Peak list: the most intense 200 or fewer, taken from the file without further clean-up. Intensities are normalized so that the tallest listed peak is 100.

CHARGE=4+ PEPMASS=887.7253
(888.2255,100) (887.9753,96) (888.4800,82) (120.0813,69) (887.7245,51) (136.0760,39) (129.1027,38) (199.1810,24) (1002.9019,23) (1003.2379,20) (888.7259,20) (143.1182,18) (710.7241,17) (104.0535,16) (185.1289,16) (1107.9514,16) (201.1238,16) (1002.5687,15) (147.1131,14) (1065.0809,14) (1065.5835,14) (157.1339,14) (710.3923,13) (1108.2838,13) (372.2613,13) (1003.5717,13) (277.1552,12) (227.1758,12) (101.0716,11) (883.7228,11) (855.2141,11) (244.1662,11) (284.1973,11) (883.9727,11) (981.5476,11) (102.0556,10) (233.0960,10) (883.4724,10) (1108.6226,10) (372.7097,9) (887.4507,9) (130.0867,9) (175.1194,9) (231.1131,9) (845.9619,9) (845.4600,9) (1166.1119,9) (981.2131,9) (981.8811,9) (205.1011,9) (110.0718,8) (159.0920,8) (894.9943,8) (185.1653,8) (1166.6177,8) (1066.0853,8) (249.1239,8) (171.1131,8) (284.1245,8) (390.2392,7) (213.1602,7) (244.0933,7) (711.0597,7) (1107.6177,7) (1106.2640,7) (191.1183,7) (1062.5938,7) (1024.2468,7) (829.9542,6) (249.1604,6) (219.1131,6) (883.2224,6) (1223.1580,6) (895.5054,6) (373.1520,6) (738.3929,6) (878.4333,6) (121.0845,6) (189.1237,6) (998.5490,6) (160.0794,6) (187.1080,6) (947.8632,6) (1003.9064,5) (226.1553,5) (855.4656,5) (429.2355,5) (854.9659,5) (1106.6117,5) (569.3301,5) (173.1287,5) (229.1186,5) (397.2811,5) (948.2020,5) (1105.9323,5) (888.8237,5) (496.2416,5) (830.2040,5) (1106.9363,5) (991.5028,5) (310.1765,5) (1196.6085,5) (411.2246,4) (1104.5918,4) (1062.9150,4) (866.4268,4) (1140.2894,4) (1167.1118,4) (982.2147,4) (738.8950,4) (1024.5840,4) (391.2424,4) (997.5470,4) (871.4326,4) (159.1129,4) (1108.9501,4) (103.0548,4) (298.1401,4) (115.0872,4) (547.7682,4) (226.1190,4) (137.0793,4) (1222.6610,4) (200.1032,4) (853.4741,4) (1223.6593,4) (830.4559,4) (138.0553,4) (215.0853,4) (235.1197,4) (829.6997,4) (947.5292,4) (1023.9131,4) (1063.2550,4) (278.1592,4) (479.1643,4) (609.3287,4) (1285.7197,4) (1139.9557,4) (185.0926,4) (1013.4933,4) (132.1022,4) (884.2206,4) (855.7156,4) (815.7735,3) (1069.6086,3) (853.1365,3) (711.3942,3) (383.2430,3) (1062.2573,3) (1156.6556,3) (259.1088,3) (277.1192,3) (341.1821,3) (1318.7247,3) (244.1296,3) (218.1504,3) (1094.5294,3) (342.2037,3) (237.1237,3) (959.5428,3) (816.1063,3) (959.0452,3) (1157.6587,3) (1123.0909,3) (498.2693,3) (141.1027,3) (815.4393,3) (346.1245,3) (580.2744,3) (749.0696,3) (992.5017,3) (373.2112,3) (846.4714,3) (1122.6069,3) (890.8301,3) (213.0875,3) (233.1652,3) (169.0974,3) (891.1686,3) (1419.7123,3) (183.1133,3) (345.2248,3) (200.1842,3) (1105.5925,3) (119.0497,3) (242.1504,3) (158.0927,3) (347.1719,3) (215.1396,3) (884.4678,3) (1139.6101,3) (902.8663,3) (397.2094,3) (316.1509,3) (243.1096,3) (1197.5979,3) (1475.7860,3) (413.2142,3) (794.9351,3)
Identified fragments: 175.1194 -> y1+ +R | 345.2248 -> y3+ +GL | 372.7097 -> y7++ | 1475.7860 -> y13+ | 738.3929 -> y13++ | 794.9351 -> y14++ +I | 845.4600 -> y15++ +T | 894.9943 -> y16++ +V | 959.0452 -> y17++ +K | 1065.0809 -> y19++ +PD | 710.3923 -> y19+++ | 1122.6069 -> y20++ +D | 1166.1119 -> y21++ +S | 1222.6610 -> y22++ +L | 815.4393 -> y22+++ | 853.1365 -> y23+++ +L | 890.8301 -> y24+++ +L | 947.5292 -> y26+++ +GL | 981.2131 -> y27+++ +T | 1023.9131 -> y28+++ +K | 1062.2573 -> y29+++ +D | 829.6997 -> y30++++ +M | 1139.6101 -> y31+++ +T | 854.9659 -> y31++++ | 233.0960 -> b2+ +MT | 479.1643 -> b4+ +MD | 991.5028 -> b9+ | 1104.5918 -> b10+ +L | 158.0927 -> y1-NH3+ | 215.0853 -> b2-H2O+ | 346.1245 -> b3-H2O+ | 205.1011 -> a2+ | 883.2224 -> parent-H2O++++ | 883.4724 -> parent-NH3++++ | 887.7245 -> parent++++ | 244.0933 -> internal-GEG | 284.1973 -> internal-GLL | 298.1401 -> internal-LSD-H2O | 316.1509 -> internal-LSD | 341.1821 -> internal-PDK | 397.2811 -> internal-GLLL | 429.2355 -> internal-LLSD | 102.0556 -> imm(E) | 104.0535 -> imm(M) | 120.0813 -> imm(F) | 159.0920 -> imm(W) | 121.0845 -> imm(F) M+1 | 373.2112 -> y7++ M+1 | 710.7241 -> y19+++ M+1 | 711.0597 -> y19+++ M+2 | 711.3942 -> y19+++ M+3 | 738.8950 -> y13++ M+1 | 815.7735 -> y22+++ M+1 | 816.1063 -> y22+++ M+2 | 829.9542 -> y30++++ M+1 | 830.2040 -> y30++++ M+2 | 830.4559 -> y30++++ M+3 | 845.9619 -> y15++ M+1 | 853.4741 -> y23+++ M+1 | 855.2141 -> y31++++ M+1 | 855.4656 -> y31++++ M+2 | 855.7156 -> y31++++ M+3 | 883.7228 -> parent-NH3++++ M+1 | 883.9727 -> parent-NH3++++ M+2 | 884.2206 -> parent-NH3++++ M+3 | 887.9753 -> parent++++ M+1 | 888.2255 -> parent++++ M+2 | 888.4800 -> parent++++ M+3 | 891.1686 -> y24+++ M+1 | 947.8632 -> y26+++ M+1 | 948.2020 -> y26+++ M+2 | 959.5428 -> y17++ M+1 | 981.5476 -> y27+++ M+1 | 981.8811 -> y27+++ M+2 | 982.2147 -> y27+++ M+3 | 992.5017 -> b9+ M+1 | 1024.2468 -> y28+++ M+1 | 1024.5840 -> y28+++ M+2 | 1062.5938 -> y29+++ M+1 | 1065.5835 -> y19++ M+1 | 1066.0853 -> y19++ M+2 | 1105.5925 -> b10+ M+1 | 1166.6177 -> y21++ M+1 | 1167.1118 -> y21++ M+2 | 1223.1580 -> y22++ M+1 | 1223.6593 -> y22++ M+2
Possible identities:
1. MTMDKTGLLLLSDPDKVTIGLLFWDGRGEGLR: 90%
Mods: none | Formula: C158H259N41O47S2 | Calculated monoisotopic mass: 3546.8578 Da | Share of listed intensity explained: 53% | Organism: Homo sapiens | Measured neutral mass: 3546.872 Da

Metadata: The material is from Homo sapiens. Experimental condition: material: blood plasma; clinical group: obesity; extract: undepleted plasma digest. The digesting enzyme was trypsin. Ions fragmented via HCD.